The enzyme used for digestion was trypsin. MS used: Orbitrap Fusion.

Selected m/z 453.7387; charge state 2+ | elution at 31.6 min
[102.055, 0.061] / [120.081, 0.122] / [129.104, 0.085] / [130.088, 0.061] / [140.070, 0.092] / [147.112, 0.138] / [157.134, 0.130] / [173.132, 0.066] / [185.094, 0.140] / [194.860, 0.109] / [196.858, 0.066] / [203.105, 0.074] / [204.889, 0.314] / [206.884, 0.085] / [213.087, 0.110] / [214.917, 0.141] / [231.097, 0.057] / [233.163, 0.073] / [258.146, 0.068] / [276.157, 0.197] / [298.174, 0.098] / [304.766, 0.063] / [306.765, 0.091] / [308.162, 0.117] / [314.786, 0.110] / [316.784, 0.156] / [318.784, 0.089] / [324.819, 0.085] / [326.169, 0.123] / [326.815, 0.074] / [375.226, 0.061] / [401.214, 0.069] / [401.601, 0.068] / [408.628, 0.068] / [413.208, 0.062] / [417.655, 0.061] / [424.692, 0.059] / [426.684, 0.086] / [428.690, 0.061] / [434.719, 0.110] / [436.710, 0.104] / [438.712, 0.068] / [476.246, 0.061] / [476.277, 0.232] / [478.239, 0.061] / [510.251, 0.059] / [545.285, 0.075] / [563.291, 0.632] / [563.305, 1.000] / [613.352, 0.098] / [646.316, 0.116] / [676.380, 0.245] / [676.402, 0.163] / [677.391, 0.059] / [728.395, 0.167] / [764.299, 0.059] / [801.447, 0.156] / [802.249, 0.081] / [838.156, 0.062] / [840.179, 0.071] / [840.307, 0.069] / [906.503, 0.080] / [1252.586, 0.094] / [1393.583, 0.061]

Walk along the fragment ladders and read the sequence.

The precursor at m/z 453.7387 with charge 2+ has a neutral mass of 905.463 Da.

Series: y; read from: C-terminus; start: water plus a proton (19.018):
y1 147.112: +128.094 = K
y2 276.157: +129.045 = E
y3 375.226: +99.069 = V
y4 476.277: +101.051 = T
y5 563.305: +87.028 = S
y6 676.380: +113.075 = L/I
Last y ion to MH+: 230.09 = a gap, perhaps E + T, or M + V

What the steps support is <230.09>LSTVEK; they leave the rest open. Mass does not tell L from I, so L stands for either.

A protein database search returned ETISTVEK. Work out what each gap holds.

230.09 Da is ET, whose residues add up to 230.090.
The peptide's calculated mass is 905.471 Da.

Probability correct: 99%
Fragment ions: y5 at 563.305, y6 at 676.380, y4 at 476.277, y2 at 276.157, y1 at 147.112, b3-H2O at 326.169, b2-H2O at 213.087, y1-H2O at 129.104, y5-H2O at 545.285, a2 at 203.105, y2-H2O at 258.146, b4-H2O at 413.208, y1-NH3 at 130.088, y3 at 375.226, a1 at 102.055, b2 at 231.097